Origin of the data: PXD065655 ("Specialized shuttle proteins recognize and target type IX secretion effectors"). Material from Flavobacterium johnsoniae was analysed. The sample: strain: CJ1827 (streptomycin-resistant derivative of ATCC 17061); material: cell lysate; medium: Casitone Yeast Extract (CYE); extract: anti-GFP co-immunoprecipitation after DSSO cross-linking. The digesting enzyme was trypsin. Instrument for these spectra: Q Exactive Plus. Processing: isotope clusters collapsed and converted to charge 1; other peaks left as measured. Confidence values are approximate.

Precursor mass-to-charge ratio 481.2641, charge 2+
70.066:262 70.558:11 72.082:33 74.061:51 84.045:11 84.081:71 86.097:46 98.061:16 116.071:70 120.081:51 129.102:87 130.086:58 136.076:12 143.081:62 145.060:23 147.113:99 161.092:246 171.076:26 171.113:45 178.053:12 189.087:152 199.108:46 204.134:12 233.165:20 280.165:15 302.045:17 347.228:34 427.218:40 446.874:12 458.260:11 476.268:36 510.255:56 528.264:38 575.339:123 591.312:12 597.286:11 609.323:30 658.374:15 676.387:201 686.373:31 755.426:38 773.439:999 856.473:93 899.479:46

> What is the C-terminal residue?
Residue: lysine (K).

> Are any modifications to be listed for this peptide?
None to report.

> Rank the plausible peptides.
* TSPTVETVK (99%)

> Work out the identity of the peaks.
  147.11 y1
  347.23 y3
  476.27 y4
  575.34 y5
  676.39 y6
  773.44 y7
  189.09 b2
  129.10 y1-H2O
  130.09 y1-NH3
  458.26 y4-H2O
  658.37 y6-H2O
  755.43 y7-H2O
  171.08 b2-H2O
  597.29 b6-H2O
  74.06 a1
  161.09 a2
  171.11 int PT-CO
  199.11 int PT
  427.22 int PTVE
  528.26 int PTVET
  70.07 immonium P
  72.08 immonium V
  84.05 immonium E-H2O
  84.08 immonium K-NH3